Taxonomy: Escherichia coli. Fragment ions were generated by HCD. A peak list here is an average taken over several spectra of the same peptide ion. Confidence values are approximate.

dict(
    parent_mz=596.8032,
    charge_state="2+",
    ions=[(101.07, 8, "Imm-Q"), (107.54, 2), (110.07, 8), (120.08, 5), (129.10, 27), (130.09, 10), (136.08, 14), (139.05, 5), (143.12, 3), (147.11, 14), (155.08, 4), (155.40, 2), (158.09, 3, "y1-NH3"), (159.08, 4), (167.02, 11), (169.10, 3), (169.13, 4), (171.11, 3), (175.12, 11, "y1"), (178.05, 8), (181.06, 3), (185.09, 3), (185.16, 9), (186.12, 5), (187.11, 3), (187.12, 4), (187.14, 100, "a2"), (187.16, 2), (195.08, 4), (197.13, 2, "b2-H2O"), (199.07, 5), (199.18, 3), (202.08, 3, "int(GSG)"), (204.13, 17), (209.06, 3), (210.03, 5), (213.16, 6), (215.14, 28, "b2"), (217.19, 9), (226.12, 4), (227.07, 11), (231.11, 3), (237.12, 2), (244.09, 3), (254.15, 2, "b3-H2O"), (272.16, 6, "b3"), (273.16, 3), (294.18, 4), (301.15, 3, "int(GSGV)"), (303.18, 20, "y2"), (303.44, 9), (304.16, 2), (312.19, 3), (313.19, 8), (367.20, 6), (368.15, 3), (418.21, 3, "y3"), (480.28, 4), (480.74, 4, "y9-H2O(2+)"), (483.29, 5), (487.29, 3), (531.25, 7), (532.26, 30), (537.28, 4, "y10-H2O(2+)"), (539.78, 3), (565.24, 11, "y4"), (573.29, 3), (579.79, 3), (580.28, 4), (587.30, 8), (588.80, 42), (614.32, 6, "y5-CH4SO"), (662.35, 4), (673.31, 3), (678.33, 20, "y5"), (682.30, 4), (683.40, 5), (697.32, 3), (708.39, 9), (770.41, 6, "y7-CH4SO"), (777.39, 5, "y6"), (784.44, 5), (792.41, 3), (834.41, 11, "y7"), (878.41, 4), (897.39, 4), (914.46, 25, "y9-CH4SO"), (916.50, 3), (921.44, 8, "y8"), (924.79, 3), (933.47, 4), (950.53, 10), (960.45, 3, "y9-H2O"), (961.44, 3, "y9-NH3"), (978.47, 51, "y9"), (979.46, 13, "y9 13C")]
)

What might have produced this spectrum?
TLGSGVIM[Oxidation]DQR
ID confidence: 99%